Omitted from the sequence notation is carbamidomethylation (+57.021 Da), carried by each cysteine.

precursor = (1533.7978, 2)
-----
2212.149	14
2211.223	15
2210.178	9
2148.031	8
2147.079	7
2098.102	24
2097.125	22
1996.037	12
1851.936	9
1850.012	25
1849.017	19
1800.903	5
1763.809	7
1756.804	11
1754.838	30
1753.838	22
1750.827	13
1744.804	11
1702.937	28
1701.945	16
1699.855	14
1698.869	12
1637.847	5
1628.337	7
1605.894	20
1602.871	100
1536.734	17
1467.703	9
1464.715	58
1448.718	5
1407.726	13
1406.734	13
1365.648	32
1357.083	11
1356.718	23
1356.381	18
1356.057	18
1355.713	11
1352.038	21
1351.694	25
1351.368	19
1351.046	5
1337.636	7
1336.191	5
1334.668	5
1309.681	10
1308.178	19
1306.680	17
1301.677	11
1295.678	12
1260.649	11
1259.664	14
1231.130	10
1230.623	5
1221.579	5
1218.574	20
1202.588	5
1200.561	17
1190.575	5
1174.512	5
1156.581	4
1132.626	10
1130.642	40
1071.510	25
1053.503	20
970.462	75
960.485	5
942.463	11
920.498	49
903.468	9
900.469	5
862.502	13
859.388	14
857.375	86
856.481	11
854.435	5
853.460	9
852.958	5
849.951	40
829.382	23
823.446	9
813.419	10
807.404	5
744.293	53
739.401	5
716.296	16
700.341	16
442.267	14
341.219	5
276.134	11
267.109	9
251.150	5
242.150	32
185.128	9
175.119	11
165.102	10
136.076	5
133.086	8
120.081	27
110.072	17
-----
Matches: {"YAQDEHLITFFVPVFEPLPPQYFIR": 0.99}
Modifications: none
Formula: C151H212N32O37
Intensity explained: 53%
Source protein: U5 small nuclear ribonucleoprotein 200 kDa helicase (SNRNP200, O75643)
Residues: 1245-1269
Order not shown by the fragments: Y1-H6, P13-V14, P17-L18, P20-I24
Fragment assignments:
- H immonium, 110.072
- F immonium, 120.081
- Y immonium, 136.076
- y1+, 175.119
- internal HL, 251.150
- internal EH, 267.109
- a6+, 716.296
- b6+, 744.293
- y6+, 823.446
- a7+, 829.382
- b7+, 857.375
- y7-NH3+, 903.468
- y7+, 920.498
- a8+, 942.463
- b8+, 970.462
- b9-H2O+, 1053.503
- b9+, 1071.510
- y9+, 1130.642
- a10+, 1190.575
- b10-H2O+, 1200.561
- b10+, 1218.574
- y10+, 1259.664
- b11+, 1365.648
- y11+, 1406.734
- y23-H2O++, 1407.726
- b12+, 1464.715
- y13+, 1602.871
- y14+, 1701.945
- y14+ M+1, 1702.937
- y15+, 1849.017
- y15+ M+1, 1850.012
- y16+, 1996.037
- y17+, 2097.125
- b18+, 2147.079
- y18+, 2210.178

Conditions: The analysed material came from Homo sapiens. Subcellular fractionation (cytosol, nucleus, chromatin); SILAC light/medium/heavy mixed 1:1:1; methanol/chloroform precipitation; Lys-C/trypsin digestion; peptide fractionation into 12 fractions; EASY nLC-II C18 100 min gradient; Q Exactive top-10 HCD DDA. Sample conditions: material: cultured cells; method: SILAC triplex (light, medium, heavy), Q Exactive HCD DDA; mixed cell types: embryonic stem cells, embryonic stem cell-derived MSC, bone marrow-derived MSC; extract: chromatin-bound protein fraction; fraction: 2. Proteolysis: trypsin. Spectra were acquired by HCD fragmentation.